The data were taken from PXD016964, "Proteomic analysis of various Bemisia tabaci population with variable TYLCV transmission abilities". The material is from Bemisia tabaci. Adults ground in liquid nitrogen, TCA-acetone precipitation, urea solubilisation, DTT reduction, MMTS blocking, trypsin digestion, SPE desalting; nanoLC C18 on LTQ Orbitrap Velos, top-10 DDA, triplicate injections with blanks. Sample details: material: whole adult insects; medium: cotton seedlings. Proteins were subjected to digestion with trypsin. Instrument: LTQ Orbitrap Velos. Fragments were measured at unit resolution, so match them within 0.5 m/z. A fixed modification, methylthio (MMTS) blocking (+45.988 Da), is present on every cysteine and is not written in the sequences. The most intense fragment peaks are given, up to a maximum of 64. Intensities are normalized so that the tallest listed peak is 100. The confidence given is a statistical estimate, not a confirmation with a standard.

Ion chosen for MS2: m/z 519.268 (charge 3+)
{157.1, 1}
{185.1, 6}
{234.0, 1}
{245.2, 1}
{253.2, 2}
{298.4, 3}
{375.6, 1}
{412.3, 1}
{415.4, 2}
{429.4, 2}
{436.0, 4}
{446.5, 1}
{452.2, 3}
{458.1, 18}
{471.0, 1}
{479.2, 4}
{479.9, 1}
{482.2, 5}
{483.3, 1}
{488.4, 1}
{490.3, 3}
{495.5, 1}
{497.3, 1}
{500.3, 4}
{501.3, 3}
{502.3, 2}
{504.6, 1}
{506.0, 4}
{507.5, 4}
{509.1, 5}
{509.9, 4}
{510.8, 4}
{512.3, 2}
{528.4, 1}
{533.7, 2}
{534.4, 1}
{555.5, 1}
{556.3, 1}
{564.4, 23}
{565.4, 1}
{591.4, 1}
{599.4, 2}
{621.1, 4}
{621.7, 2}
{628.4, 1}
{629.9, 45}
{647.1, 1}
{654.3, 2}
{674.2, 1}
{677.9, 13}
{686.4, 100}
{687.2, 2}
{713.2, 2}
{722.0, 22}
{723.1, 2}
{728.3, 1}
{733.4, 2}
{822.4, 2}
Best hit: IAIMVASHNEDTVR
Match probability: 0.98
Lower-ranked matches: n/a
Modifications: none; Elemental formula: C65H110N20O22S; Explained intensity: 69%; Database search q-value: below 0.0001; Source protein: Proline dehydrogenase (BEMITA_LOCUS10364, A0A9P0CGK2); Taxon: Bemisia tabaci; Measured neutral mass: 1554.782 Da
Fragment assignments: b2+ at 185.1 | b3+ at 298.4 | y7++ at 436.0 | y12+++ at 458.1 | y8++ at 479.2 | y4+ at 490.3 | y9-H2O++ at 506.0 | y10++ at 564.4 | y11++ at 629.9 | b7+ or y12++ at 686.4 | y13++ at 722.0